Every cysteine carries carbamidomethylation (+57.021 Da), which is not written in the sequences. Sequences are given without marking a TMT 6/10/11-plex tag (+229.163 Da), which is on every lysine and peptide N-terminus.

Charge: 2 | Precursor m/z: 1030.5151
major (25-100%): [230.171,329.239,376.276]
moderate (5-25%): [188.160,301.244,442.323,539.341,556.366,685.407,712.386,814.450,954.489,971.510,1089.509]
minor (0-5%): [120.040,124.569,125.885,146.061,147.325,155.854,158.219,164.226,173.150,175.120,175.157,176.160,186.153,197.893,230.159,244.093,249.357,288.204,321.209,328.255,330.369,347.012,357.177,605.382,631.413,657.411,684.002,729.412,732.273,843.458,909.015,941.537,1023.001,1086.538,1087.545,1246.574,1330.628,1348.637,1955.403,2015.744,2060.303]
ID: VLNEECDQNW(+3.99)YK
How sure: 0.90
Chemical formula: C84[13C]8H140N20[15N]2O29S
Share of listed intensity explained: 81%
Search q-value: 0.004
Source protein: Growth factor receptor-bound protein 2 (Grb2, Q60631)
Observed mass: 2059.016 Da
Labelled peaks: 230.171 [whole tag], 329.239 [b1], 376.276 [y1], 301.244 [a1], 442.323 [b2], 556.366 [b3], 539.341 [y2], 685.407 [b4], 1089.509 [b7], 712.386 [y3-NH3], 954.489 [y5-NH3], 814.450 [b5], 971.510 [y5], 729.412 [y3], 657.411 [a4], 843.458 [y4], 1246.574 [y7], 1087.545 [y6 iso1], 1086.538 [y6], 244.093 [int. NE], 357.177 [int. LNE]

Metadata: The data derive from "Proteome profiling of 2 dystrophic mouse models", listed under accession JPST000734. Species: Mus musculus. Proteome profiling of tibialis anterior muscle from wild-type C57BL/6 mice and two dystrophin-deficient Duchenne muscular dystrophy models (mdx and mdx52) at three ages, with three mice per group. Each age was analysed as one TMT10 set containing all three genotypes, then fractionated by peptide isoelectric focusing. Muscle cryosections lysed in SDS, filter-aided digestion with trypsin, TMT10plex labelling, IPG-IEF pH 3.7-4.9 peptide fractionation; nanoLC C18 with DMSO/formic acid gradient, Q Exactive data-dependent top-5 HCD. Conditions of this sample: strain: C57BL/6 background; material: tibialis anterior muscle; health: mixed: healthy and Duchenne muscular dystrophy models; time: 80 weeks of age; multiplexed genotypes: wild type, mdx, mdx52 (3 mice each); fraction: IEF fraction 29. The digesting enzyme was trypsin. For these measurements the instrument was Q Exactive and fragmentation was done by HCD.